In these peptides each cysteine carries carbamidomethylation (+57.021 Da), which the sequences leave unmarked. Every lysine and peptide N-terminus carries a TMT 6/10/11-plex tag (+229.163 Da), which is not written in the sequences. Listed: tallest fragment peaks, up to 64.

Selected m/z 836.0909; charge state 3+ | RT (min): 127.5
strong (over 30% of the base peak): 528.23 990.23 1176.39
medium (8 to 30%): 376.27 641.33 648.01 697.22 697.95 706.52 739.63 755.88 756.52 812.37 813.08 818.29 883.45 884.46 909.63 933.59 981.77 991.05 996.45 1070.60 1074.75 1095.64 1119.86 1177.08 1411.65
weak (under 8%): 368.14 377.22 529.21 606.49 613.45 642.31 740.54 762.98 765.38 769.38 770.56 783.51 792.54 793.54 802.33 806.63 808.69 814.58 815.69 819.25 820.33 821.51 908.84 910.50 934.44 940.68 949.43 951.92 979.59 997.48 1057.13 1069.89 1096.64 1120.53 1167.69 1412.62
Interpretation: M[Oxidation]PCAEDYLSVVLNQLCVLH, probability 85%; MP[Oxidation]CAEDYLSVVLNQLCVLH, probability 10%
The doubt is over which residue is modified.
Modified residues: oxidation on M1 | Chemical formula: C106[13C]4H177N26[15N]O33S3 | Calculated mass: 2505.2269 Da | Mass error: +9.6 ppm | Explained intensity: 57% | Cleavages seen: 12 of 18 | Protein: Albumin (ALB, P02768) | Location: 470-488 | Taxon: Homo sapiens | Observed mass: 2505.251 Da | Termini: one end was not made by the enzyme | Residues the ladder does not order: P2-D6, L8-V10
Interpreted peaks under the best match: 990.23 = b15(2+); 1176.39 = b18(2+); 528.23 = y4; 933.59 = b14(2+); 755.88 = b11(2+); 697.95 = y12(2+); 883.45 = y7; 648.01 = b9-H2O(2+); 996.45 = y8; 641.33 = y5; 884.46 = y7 isotope; 1119.86 = b17(2+); 812.37 = b12(2+); 1095.64 = y9; 706.52 = b10(2+); 1411.65 = b10; 529.21 = y4 isotope; 368.14 = y3; 1096.64 = y9 isotope; 769.38 = y6; 997.48 = y8 isotope; 1412.62 = b10 isotope; 642.31 = y5 isotope; 949.43 = b6; 377.22 = b1

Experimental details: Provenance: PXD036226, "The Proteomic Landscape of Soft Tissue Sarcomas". Sample organism: Homo sapiens. FFPE deparaffinisation, heat lysis, FASP trypsin digestion, TMT 11-plex labelling with pooled reference (131C), high-pH reversed-phase fractionation into 10 fractions, nanoLC on C18 50 cm, Orbitrap Fusion Lumos SPS-MS3. Sample details: material: formalin-fixed paraffin-embedded tumour tissue; clinical group: soft tissue sarcoma; mixed: 10 sarcoma patient samples plus pooled reference; fraction: high-pH fraction 05. Protein digestion was performed with trypsin. MS instrument: Orbitrap Fusion Lumos | fragmentation: CID. Expect fragment mass errors of up to 0.5 m/z.